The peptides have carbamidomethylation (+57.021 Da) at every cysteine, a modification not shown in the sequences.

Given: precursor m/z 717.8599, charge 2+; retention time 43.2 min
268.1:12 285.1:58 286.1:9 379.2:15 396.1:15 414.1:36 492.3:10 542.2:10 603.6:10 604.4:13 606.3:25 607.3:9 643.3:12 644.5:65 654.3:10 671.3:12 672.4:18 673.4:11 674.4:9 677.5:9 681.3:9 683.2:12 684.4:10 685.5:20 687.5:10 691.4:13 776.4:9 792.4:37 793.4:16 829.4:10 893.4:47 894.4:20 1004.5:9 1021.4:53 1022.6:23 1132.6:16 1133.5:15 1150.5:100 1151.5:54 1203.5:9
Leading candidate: FHEQTSVNLFGR (prob. 99%)
Modified residues: none | Chemical formula: C64H95N19O19 | Monoisotopic mass: 1433.7052 Da | Bond coverage: 9 of 11 | Species: Trypanosoma cruzi | Observed mass: 1433.705 Da | Residues the ladder does not order: S6-V7, G11-R12
Peak annotations:
| m/z | ion |
|---|---|
| 268.1 | b2-NH3 |
| 285.1 | b2 |
| 379.2 | y3 |
| 396.1 | b3-H2O |
| 414.1 | b3 |
| 492.3 | y4 |
| 542.2 | b4 |
| 606.3 | y5 |
| 607.3 | y5 isotope |
| 643.3 | b5 |
| 644.5 | y11++ |
| 792.4 | y7 |
| 793.4 | y7 isotope |
| 829.4 | b7 |
| 893.4 | y8 |
| 894.4 | y8 isotope |
| 1004.5 | y9-NH3 |
| 1021.4 | y9 |
| 1022.6 | y9 isotope |
| 1132.6 | y10-H2O |
| 1150.5 | y10 |
| 1151.5 | y10 isotope |
| 1203.5 | b10 |

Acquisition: Source organism: Trypanosoma cruzi Dm28c. The sample: strain: Dm28c; genotype: wild type. Digested with trypsin. Recorded on LTQ Orbitrap XL ETD. Fragments were measured at unit resolution, so match them within 0.5 m/z.